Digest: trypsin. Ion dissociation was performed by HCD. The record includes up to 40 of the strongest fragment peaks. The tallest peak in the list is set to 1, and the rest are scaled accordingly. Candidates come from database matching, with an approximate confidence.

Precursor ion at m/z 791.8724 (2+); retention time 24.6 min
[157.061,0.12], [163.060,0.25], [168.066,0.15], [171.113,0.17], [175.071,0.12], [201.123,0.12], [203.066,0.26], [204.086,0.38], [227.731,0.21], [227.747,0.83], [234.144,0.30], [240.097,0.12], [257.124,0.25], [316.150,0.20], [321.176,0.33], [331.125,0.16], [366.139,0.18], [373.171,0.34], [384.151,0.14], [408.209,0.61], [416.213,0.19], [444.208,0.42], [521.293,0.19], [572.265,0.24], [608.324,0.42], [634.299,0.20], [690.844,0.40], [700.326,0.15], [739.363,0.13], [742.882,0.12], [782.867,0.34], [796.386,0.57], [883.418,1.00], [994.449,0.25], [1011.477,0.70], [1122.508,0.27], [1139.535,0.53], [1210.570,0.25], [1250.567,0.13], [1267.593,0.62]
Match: SDIGAQQSGMSLSSSK
Assignment confidence: 99%
Modified residues: none; Precursor error: -0.1 ppm; Backbone bonds with an ion: 13 of 15; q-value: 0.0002; Measured neutral mass: 1581.730 Da; Stretches of unproven order: S1-D2, S15-K16
Marked peaks: int. IG at 171.113, a2 at 175.071, int. SL at 201.123, b2 at 203.066, y2 at 234.144, int. QQ at 257.124, b3 at 316.150, y3 at 321.176, b4 at 373.171, y4 at 408.209, a5 at 416.213, b5 at 444.208, y5 at 521.293, b6 at 572.265, y6 at 608.324, y13++ at 634.299, y14++ at 690.844, b7 at 700.326, y7 at 739.363, precursor-H2O++ at 782.867, y8 at 796.386, y9 at 883.418, y10-NH3 at 994.449, y10 at 1011.477, y11-NH3 at 1122.508, y11 at 1139.535, y12 at 1210.570, y13-NH3 at 1250.567, y13 at 1267.593